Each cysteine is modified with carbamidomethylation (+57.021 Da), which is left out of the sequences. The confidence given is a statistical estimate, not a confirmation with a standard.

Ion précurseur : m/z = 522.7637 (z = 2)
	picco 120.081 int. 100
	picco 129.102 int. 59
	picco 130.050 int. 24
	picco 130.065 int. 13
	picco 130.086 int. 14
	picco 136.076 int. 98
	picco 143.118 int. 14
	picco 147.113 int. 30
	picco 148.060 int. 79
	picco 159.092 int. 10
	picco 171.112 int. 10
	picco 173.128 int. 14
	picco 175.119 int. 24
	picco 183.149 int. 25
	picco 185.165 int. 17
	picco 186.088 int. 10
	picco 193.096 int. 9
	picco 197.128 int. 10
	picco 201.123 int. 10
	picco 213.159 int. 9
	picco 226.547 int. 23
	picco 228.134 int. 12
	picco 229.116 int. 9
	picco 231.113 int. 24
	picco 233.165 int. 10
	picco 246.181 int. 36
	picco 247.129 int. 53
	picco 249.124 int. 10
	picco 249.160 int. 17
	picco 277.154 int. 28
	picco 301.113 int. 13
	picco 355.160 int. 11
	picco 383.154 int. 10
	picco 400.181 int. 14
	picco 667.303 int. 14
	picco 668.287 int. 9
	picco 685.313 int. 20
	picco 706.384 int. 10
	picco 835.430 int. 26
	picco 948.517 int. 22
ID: QGDVVEGIVE
Reliability: very strong, 99%
Modified residues: none
Elemental formula: C44H73N11O18
Bond coverage: 6 of 9
Protein match: (E)-4-hydroxy-3-methyl-but-2-enyl pyrophosphate reductase (Ferpe_1885, H9UEJ1)
Position in protein: 500-509
Organism: Fervidobacterium pennivorans
Neutral mass: 1043.513 Da
Residues the ladder does not order: Q1-G2, V5-G7
Peak labels:
148.06,y1
247.13,y2
130.05,y1-H2O
685.31,b7
400.18,b4
667.30,b7-H2O
301.11,b3
186.09,b2
383.15,b4-NH3
229.12,y2-H2O
668.29,b7-NH3

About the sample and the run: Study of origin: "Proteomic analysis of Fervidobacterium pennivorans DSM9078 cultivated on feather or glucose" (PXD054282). The sample analysed here came from Fervidobacterium pennivorans DSM 9078. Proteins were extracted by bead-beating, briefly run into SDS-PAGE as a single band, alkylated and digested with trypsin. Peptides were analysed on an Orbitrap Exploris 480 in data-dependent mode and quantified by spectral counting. Recorded for this sample: strain: DSM 9078; genome: CP003260. Digestion of the proteins employed trypsin. MS instrument: Orbitrap Exploris 480.